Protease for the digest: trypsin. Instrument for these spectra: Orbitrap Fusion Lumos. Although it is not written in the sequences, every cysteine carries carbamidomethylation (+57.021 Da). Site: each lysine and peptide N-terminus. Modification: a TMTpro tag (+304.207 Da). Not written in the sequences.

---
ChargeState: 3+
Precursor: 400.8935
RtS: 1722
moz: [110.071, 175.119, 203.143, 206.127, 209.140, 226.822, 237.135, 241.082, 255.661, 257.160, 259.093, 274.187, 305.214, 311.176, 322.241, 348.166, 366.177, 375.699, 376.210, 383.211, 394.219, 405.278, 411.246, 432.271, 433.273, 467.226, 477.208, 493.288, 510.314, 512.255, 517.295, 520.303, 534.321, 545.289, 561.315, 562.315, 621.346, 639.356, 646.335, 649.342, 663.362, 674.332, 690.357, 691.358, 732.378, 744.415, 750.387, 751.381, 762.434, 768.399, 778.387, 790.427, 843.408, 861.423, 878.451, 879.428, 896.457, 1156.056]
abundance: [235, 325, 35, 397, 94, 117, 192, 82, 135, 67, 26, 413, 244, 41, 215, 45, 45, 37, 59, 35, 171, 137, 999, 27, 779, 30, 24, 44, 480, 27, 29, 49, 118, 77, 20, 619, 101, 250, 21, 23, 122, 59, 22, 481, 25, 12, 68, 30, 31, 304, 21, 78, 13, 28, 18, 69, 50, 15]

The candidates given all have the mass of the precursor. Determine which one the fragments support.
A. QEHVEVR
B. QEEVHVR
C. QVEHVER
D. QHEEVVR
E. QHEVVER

Result: B, QEEVHVR. Ion types: b and y; matched: 6 for A, 12 for B, 3 for C, 4 for D and 3 for E.

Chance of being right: 99%
Annotation: Imm-H 110.07; y1 175.12; y3^2 206.13; internal VH-CO 209.14; internal VH 237.14; internal EE-H2O 241.08; y4^2 255.66; y2-NH3 257.16; internal EE 259.09; y2 274.19; cleaved tag 305.21; y5-H2O^2 311.18; internal EVH-H2O 348.17; internal EVH 366.18; y6-H2O^2 375.70; y3-NH3 394.22; a1 405.28; y3 411.25; b1 433.27; y4-NH3 493.29; y4 510.31; a2 534.32; b2-NH3 545.29; b2 562.32; y5-H2O 621.35; y5 639.36; a3 663.36; b3-NH3 674.33; b3 691.36; y6-H2O 750.39; a4 762.43; y6 768.40; b4 790.43